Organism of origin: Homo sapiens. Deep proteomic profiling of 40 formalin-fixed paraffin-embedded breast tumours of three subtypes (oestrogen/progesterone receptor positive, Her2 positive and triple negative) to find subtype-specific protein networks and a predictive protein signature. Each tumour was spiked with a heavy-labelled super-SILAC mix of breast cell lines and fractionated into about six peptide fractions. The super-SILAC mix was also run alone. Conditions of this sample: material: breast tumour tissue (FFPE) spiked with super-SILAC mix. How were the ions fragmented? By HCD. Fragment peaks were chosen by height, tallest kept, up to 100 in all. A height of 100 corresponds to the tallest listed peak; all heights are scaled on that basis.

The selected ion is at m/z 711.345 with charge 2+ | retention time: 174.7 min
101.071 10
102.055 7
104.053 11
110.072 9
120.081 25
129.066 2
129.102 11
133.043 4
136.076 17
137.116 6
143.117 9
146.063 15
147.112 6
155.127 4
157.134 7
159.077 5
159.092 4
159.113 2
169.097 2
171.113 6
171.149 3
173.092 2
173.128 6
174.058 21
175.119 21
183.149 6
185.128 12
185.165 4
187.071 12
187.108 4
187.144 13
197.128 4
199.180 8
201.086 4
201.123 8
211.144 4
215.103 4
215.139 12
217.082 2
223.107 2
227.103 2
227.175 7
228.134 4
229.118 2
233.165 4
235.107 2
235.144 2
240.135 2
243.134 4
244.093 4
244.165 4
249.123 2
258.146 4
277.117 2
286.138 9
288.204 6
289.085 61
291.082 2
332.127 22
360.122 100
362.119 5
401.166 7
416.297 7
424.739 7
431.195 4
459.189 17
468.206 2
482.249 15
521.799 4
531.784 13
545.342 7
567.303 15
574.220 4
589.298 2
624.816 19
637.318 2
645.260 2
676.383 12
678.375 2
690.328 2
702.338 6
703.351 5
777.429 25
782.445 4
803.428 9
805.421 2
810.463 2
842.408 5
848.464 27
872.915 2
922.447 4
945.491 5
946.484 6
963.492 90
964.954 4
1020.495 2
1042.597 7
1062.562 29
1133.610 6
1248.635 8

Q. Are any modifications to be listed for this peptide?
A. Yes. Present: acetylation on the N-terminus.

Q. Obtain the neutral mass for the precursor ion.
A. From (m/z − 1.00728) × 2 we get 1420.675 Da.

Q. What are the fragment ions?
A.
175.119: y_1 +R
288.204: y_2 +L
416.297: y_3 +K
545.342: y_4 +E
676.383: y_5 +M
777.429: y_6 +T
848.464: y_7 +A
424.739: y_7^2
963.492: y_8 +D
482.249: y_8^2
1062.562: y_9 +V
531.784: y_9^2
1133.610: y_10 +A
567.303: y_10^2
1248.635: y_11 +D
624.816: y_11^2
174.058: b_1 +[+42.0106]-M
289.085: b_2 +D
360.122: b_3 +A
459.189: b_4 +V
574.220: b_5 +D
645.260: b_6 +A
945.491: y_8-H2O
146.063: a_1
332.127: a_3
431.195: a_4
702.338: prec-H2O^2
143.117: internal-AV-CO
159.077: internal-DA-CO
171.113: internal-AV
173.092: internal-AT
187.071: internal-DA
187.108: internal-VD-CO
215.103: internal-VD
240.135: internal-EK-H2O
258.146: internal-EK
286.138: internal-DAV
401.166: internal-DAVD
102.055: Imm-E
104.053: Imm-M

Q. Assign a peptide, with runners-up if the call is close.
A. [+42.0106]-MDAVDATMEKLR [99%]

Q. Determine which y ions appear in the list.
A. y1, y2, y3, y4, y5, y6, y7, y8, y9, y10 and y11.

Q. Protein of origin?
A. Calcyphosin (CAPS, Q13938), residues 87 to 98.

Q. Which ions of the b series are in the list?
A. b1, b2, b3, b4, b5 and b6.

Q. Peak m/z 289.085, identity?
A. The ion at m/z 289.085 is b_2, corresponding to the first 2 residues (MD), charge 1+.